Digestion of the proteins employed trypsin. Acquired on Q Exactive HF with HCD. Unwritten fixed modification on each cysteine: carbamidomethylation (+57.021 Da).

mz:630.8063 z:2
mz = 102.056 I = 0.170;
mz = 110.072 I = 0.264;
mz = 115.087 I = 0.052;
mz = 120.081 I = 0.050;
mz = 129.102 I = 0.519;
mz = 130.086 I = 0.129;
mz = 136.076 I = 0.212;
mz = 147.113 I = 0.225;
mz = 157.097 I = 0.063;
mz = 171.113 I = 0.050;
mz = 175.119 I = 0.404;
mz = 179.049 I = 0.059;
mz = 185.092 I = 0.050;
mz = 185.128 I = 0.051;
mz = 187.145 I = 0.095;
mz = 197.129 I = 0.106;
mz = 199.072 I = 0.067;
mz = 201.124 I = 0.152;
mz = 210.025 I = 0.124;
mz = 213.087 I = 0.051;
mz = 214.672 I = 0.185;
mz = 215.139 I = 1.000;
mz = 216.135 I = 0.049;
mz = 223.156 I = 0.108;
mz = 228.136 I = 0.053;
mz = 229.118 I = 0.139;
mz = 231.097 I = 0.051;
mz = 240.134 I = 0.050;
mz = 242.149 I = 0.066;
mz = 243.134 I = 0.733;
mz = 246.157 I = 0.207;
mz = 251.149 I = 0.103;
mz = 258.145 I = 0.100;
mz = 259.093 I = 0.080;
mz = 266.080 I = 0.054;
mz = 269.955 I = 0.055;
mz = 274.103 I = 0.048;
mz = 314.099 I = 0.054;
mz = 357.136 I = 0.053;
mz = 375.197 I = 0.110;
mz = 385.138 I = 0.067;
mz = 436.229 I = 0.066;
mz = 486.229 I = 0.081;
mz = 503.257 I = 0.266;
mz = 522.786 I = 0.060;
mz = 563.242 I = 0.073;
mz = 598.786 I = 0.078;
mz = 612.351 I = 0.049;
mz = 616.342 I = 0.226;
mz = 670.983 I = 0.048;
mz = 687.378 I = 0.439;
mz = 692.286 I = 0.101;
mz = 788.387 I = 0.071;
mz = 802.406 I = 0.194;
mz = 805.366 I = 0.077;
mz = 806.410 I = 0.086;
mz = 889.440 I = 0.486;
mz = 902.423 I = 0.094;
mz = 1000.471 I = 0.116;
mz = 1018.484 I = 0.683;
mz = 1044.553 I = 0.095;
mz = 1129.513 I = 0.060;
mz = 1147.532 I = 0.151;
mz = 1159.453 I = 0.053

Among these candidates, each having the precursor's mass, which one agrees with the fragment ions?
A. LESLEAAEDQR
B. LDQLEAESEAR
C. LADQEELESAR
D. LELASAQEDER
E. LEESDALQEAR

(E)

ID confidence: almost certain, 99%
Fragment assignments: imm E (102.056); y1+ (175.119); int AL (185.128); a2+ (215.139); int EE-CO (231.097); int LQ (242.149); b2+ (243.134); y2+ (246.157); int EE (259.093); int SDA (274.103); y3+ (375.197); y4-NH3+ (486.229); y4+ (503.257); y5+ (616.342); y6+ (687.378); y7+ (802.406); y8+ (889.440); y9-H2O+ (1000.471); y9+ (1018.484); y10-H2O+ (1129.513); y10+ (1147.532)